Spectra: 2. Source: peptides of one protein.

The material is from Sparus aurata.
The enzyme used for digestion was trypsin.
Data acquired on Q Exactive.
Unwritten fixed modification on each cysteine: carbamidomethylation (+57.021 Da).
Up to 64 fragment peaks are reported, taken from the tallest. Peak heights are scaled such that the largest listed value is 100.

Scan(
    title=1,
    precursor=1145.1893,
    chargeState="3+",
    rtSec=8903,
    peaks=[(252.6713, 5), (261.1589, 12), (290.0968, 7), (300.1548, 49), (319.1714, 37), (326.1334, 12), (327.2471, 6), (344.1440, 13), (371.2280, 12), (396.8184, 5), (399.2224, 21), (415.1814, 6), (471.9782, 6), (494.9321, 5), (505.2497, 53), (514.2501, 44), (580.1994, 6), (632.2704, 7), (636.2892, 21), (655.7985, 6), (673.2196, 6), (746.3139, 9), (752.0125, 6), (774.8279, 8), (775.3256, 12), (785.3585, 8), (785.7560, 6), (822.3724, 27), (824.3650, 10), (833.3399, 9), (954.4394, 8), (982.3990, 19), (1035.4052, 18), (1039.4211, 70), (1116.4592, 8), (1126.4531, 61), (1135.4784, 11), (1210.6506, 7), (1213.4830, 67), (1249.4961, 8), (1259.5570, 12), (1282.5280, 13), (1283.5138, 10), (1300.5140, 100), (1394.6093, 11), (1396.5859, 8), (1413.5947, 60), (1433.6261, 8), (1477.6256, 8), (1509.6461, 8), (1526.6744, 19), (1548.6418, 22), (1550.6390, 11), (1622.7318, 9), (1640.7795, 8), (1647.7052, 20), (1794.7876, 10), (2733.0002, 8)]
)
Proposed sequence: AVEVDPSSSCLNSSDVFLLLSSSGCWMWSGR (confident)
Ions assigned: 319.1714: y3 | 505.2497: y4 | 636.2892: y5 | 822.3724: y6 | 982.3990: y7 | 1039.4211: y8 | 1126.4531: y9 | 1213.4830: y10 | 1300.5140: y11 | 1413.5947: y12 | 1526.6744: y13 | 300.1548: b3 | 399.2224: b4 | 514.2501: b5 | 785.3585: b8 | 1259.5570: b12 | 1433.6261: b14 | 1548.6418: b15 | 1647.7052: b16 | 1794.7876: b17 | 1396.5859: y12-17 | 1509.6461: y13-17 | 1622.7318: y14-17 | 371.2280: a4 | 261.1589: FL internal | 290.0968: SSD internal | 326.1334: EVD-18 internal | 344.1440: EVD internal | 632.2704: PSSSCL internal

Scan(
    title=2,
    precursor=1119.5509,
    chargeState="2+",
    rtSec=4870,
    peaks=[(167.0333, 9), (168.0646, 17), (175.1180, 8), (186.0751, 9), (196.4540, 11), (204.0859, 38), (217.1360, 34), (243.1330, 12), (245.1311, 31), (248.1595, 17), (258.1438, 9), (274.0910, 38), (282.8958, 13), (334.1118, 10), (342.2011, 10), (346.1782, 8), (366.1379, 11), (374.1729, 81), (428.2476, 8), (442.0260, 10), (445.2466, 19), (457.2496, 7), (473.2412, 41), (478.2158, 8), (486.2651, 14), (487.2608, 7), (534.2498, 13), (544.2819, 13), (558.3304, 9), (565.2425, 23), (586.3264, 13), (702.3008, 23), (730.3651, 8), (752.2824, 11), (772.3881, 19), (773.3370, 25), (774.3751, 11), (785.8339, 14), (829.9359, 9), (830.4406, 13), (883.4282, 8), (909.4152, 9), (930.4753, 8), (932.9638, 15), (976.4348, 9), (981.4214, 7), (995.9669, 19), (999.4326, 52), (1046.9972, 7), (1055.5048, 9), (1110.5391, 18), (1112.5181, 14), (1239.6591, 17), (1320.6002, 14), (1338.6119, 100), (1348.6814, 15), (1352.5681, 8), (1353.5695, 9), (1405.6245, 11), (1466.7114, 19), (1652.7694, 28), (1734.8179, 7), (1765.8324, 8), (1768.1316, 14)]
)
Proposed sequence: MLEVLGEKPELPEAHSDDTK (confident)
Ions assigned: 248.1595: y2 | 478.2158: y4 | 565.2425: y5 | 702.3008: y6 | 773.3370: y7 | 999.4326: y9 | 1112.5181: y10 | 1338.6119: y12 | 1466.7114: y13 | 1652.7694: y15 | 883.4282: y16^2+ | 932.9638: y17^2+ | 245.1311: b2 | 374.1729: b3 | 473.2412: b4 | 586.3264: b5 | 772.3881: b7 | 1239.6591: b11 | 995.9669: b18^2+ | 981.4214: y9-18 | 1320.6002: y12-18 | 217.1360: a2 | 346.1782: a3 | 445.2466: a4 | 558.3304: a5 | 1110.5391: p-18^2+ | 243.1330: LE internal | 258.1438: EK internal | 342.2011: LEV internal | 428.2476: LGEK internal

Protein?
Gelsolin (GSN, A0A671U3D8).

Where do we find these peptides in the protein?
MLEVLGEKPELPEAHSDDTK (271-290), AVEVDPSSSCLNSSDVFLLLSSSGCWMWSGR (583-613).

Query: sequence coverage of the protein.
covered=51; length=784 residues; coverage=7%